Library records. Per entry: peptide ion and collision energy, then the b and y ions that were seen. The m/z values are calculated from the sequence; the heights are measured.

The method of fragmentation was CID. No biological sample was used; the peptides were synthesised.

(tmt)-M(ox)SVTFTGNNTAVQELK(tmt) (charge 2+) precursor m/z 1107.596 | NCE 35
376.276 67 y1
489.360 100 y2
563.306 33 b3
618.402 67 y3
746.461 67 y4
811.422 33 b5
845.529 67 y5
912.470 33 b6
916.567 67 y6
1017.614 67 y7
1197.577 33 b9
1245.700 33 y9
1302.721 67 y10
1403.769 67 y11
1468.730 33 b12
1651.885 67 y13

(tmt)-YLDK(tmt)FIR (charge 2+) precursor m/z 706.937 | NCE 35
288.203 1 y2
393.234 10 b1
396.768 32 y4(2+)
435.271 3 y3
454.282 2 y5(2+)
489.805 4 b4(2+)
506.318 8 b2
510.824 2 y6(2+)
563.339 18 b5(2+)
619.881 23 b6(2+)
621.345 100 b3
792.529 90 y4
907.556 7 y5
978.602 3 b4
1020.640 11 y6
1125.671 7 b5
1238.755 17 b6

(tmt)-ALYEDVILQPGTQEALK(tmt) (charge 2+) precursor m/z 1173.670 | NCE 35
376.276 3 y1
414.291 2 b2
489.360 2 y2
560.397 4 y3
577.355 3 b3
689.440 2 y4
706.397 5 b4
817.498 2 y5
821.424 27 b5
918.546 2 y6
920.493 24 b6
975.567 5 y7
1033.577 34 b7
1072.620 100 y8
1146.661 34 b8
1200.679 9 y9
1274.719 57 b9
1313.763 19 y10
1426.847 10 y11
1428.794 2 b11
1525.915 10 y12
1640.942 3 y13
1769.985 2 y14
1933.048 2 y15
1971.064 2 b16

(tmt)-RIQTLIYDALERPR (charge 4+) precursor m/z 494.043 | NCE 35
175.119 2 y1
193.639 1 b1(2+)
214.640 8 y3(2+)
272.172 5 y2
279.161 2 y4(2+)
314.211 1 b3(2+)
335.703 2 y5(2+)
364.734 2 b4(2+)
371.222 100 y6(2+)
386.271 1 b1
421.276 7 b5(2+)
428.273 3 y3
477.819 15 b6(2+)
499.355 1 b2
510.267 8 y8(2+)
557.315 3 y4
559.350 5 b7(2+)
566.809 15 y9(2+)
568.000 9 b12(3+)
600.351 5 b13(3+)
616.864 97 b8(2+)
623.351 6 y10(2+)
652.382 23 b9(2+)
673.875 4 y11(2+)
708.924 3 b10(2+)
773.446 5 b11(2+)

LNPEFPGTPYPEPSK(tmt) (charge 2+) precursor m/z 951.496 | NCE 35
376.276 3 y1
454.230 2 b4
523.790 1 y7(2+)
560.361 17 y3
574.313 2 y8(2+)
601.298 14 b5
602.824 7 y9(2+)
651.351 16 y10(2+)
689.403 1 y4
698.351 1 b6
724.885 28 y11(2+)
755.372 3 b7
786.456 33 y5
837.932 100 y13(2+)
856.420 22 b8
1046.572 67 y7
1116.536 6 b10
1147.620 4 y8
1204.641 4 y9
1301.694 59 y10
1342.631 3 b12
1448.762 3 y11

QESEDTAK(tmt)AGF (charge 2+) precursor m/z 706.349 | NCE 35
223.108 4 y2
258.108 7 b2
294.145 10 y3
345.140 4 b3
412.247 4 y6(2+)
469.761 4 y7(2+)
474.183 4 b4
534.282 6 y8(2+)
559.780 46 b8(2+)
577.798 20 y9(2+)
589.210 12 b5
595.299 56 b9(2+)
623.809 100 b10(2+)
642.319 19 y10(2+)
651.403 64 y4
690.258 31 b6
722.440 24 y5
761.295 7 b7
823.488 32 y6
938.514 23 y7
1067.557 7 y8
1118.553 5 b8
1154.589 17 y9
1283.632 2 y10